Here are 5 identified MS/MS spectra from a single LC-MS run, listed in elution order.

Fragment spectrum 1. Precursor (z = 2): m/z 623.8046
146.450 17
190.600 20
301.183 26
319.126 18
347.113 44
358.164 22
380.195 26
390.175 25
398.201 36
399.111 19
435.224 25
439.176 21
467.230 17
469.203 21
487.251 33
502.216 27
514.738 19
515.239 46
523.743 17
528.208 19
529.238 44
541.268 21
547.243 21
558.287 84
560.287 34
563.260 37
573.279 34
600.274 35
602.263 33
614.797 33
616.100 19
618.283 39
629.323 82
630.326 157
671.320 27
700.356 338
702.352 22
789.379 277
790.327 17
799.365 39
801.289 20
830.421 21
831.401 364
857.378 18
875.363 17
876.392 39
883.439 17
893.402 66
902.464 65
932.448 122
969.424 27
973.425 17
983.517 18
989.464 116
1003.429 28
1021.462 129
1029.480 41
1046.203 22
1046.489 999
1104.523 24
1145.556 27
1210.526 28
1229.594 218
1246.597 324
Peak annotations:
301.183 y3
487.251 y5
558.287 y6
629.323 y7
700.356 y8
831.401 y9
932.448 y10
989.464 y11
1046.489 y12
523.743 y12++
1145.556 y13
573.279 y13++
547.243 b6
618.283 b7
1003.429 b12
541.268 y6-NH3
1029.480 y12-NH3
514.738 y12-H2O++
515.239 y12-NH3++
398.201 b5-H2O
529.238 b6-H2O
600.274 b7-H2O
671.320 b8-H2O
857.378 b10-H2O
614.797 prec-H2O++
1246.597 prec
Matches:
1. TVGGTMAAADAGPK (0.99)
Theoretical neutral mass: 1245.6023 Da
Explained intensity: 64%
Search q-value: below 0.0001

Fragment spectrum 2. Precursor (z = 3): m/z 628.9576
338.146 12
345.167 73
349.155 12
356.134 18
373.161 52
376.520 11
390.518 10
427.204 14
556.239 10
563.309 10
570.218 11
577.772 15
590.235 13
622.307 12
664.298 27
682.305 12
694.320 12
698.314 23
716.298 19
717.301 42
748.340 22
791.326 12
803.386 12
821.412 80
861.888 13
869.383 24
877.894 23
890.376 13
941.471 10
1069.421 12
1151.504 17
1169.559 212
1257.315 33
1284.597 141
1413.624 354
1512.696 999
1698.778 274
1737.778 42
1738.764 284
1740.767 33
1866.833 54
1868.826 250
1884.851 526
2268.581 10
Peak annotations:
821.412 y8
1169.559 y11
1284.597 y12
1413.624 y13
1512.696 y14
1698.778 y15
373.161 b2
716.298 b5
1738.764 b15
803.386 y8-H2O
698.314 y13-H2O++
748.340 y14-NH3++
345.167 a2
1884.851 prec
Matches:
1. WWVEDPNHPNYTGAAK (0.90)
Theoretical neutral mass: 1883.8591 Da
Explained intensity: 80%
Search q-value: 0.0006

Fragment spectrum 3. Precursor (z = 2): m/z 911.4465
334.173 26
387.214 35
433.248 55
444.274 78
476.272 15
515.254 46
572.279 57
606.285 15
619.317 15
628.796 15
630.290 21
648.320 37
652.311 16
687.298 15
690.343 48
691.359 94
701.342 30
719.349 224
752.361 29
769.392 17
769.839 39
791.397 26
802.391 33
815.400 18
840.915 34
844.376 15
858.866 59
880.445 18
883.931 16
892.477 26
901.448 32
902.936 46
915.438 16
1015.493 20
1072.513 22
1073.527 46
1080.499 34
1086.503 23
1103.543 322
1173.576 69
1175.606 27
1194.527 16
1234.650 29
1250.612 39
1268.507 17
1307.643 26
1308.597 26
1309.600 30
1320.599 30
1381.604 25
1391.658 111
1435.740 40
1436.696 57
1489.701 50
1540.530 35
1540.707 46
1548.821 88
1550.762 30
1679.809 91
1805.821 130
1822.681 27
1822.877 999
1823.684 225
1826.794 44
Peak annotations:
619.317 y6
690.343 y7
791.397 y8
1103.543 y11
1250.612 y12
1307.643 y13
1679.809 y17
572.279 b7
719.349 b8
1086.503 y11-NH3
701.342 b8-H2O
691.359 a8
902.936 prec-NH3++
Matches:
1. AAMLGAGFPNTTAGSSVNR (0.90)
Theoretical neutral mass: 1820.8839 Da
Explained intensity: 26%
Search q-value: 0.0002

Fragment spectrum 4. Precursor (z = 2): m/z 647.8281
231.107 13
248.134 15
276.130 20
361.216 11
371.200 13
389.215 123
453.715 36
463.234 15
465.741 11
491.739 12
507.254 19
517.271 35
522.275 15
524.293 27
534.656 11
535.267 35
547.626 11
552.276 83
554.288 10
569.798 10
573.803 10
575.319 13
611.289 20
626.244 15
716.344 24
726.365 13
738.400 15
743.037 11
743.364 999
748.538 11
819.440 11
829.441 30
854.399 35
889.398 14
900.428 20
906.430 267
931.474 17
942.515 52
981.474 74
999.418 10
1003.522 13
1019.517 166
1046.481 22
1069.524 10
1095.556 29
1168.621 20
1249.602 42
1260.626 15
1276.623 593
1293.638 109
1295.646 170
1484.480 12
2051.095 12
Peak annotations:
517.271 y5
743.364 y7
906.430 y8
453.715 y8++
1019.517 y9
276.130 b2
389.215 b3
552.276 b4
889.398 y8-NH3
371.200 b3-H2O
1046.481 b9-NH3
248.134 a2
361.216 a3
Matches:
1. QFLYPEGLDGR (0.90)
Theoretical neutral mass: 1293.6354 Da
Explained intensity: 53%
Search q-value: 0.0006

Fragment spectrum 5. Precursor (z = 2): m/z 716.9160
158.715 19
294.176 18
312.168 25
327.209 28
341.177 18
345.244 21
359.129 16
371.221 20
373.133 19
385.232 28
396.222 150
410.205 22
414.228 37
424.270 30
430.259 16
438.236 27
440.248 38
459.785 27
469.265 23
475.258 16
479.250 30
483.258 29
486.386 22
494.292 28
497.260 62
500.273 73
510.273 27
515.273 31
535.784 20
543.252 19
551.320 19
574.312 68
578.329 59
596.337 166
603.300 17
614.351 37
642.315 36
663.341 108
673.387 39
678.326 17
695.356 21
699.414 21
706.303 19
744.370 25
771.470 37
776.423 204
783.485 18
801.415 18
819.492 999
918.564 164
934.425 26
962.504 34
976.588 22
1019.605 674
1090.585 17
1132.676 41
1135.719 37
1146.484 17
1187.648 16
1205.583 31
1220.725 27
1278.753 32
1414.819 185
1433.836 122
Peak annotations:
345.244 y3
819.492 y7
918.564 y8
459.785 y8++
1019.605 y9
1132.676 y10
414.228 b5
515.273 b6
614.351 b7
1187.648 b12
396.222 b5-H2O
497.260 b6-H2O
596.337 b7-H2O
673.387 int PTLYVV
Matches:
1. GVGSITVPTLYVVK (0.90)
Theoretical neutral mass: 1431.8337 Da
Explained intensity: 57%
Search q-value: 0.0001
Looks chimeric with: EVADGWLYPDIR, 2+, precursor 717.35. Ions: y4 500.273, y5 663.341, y6 776.423, b8 934.425, y7 962.504, y10 1205.583

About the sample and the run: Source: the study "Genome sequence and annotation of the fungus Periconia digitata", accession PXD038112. This sample is of Periconia digitata origin. Cleaved with trypsin. Data acquired on timsTOF Pro.